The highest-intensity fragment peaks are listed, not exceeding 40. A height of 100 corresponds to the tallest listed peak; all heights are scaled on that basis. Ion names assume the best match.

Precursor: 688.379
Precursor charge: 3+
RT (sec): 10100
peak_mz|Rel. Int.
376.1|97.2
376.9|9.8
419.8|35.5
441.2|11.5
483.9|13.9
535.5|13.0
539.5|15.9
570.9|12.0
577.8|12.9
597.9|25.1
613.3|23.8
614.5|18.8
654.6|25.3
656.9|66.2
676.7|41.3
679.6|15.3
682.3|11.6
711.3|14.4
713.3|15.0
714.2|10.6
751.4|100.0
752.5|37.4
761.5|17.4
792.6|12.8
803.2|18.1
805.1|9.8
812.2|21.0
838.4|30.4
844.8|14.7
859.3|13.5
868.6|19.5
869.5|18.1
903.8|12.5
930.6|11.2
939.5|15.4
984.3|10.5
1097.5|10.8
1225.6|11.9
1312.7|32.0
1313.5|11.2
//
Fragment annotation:
| m/z | ion |
|---|---|
| 751.4 | y(4) |
| 376.1 | y(1) or y(4)(2+) |
| 656.9 | b(14)(2+) |
| 752.5 | y(4) iso1 |
| 419.8 | y(5)(2+) |
| 1312.7 | b(14) |
| 838.4 | y(5) |
| 654.6 | y(10)(2+) |
| 597.9 | y(9)(2+) |
| 613.3 | b(13)(2+) |
| 812.2 | y(13)(2+) |
| 868.6 | y(14)(2+) |
| 761.5 | y(12)(2+) |
| 939.5 | y(16)(2+) |
| 844.8 | b(17)(2+) |
| 711.3 | y(11)(2+) |
| 483.9 | b(10)-H2O(2+) or y(7)(2+) |
| 577.8 | b(12)(2+) |
| 903.8 | y(15)(2+) |
| 1225.6 | b(13) |
| 682.3 | precursor-H2O(3+) |
| 441.2 | b(5) |
| 1313.5 | b(14) iso1 |
| 930.6 | y(16)-H2O(2+) |
| 1097.5 | b(11) |
| 984.3 | b(10) |
Possible identities:
1) NAAALTTLLDLGASPDYK[TMT6plex] (prob. 99%)
Mods: a TMT 6/10/11-plex tag on K18; Elemental formula: C89[13C]4H152N21[15N]O30; Theoretical neutral mass: 2062.1149 Da; Matched intensity: 76%; Protein: SH3 and multiple ankyrin repeat domains protein 3 (SHANK3, Q9BYB0); Taxon: Homo sapiens

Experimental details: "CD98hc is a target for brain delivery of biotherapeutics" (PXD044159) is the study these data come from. The sample is from Homo sapiens. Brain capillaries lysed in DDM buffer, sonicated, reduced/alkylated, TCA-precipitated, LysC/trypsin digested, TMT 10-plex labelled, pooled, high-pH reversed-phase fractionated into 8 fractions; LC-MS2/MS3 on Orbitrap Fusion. The digestion used trypsin. Tandem mass spectra were obtained on Orbitrap Fusion by means of CID fragmentation. The fragment scans are low resolution (about ±0.5 m/z).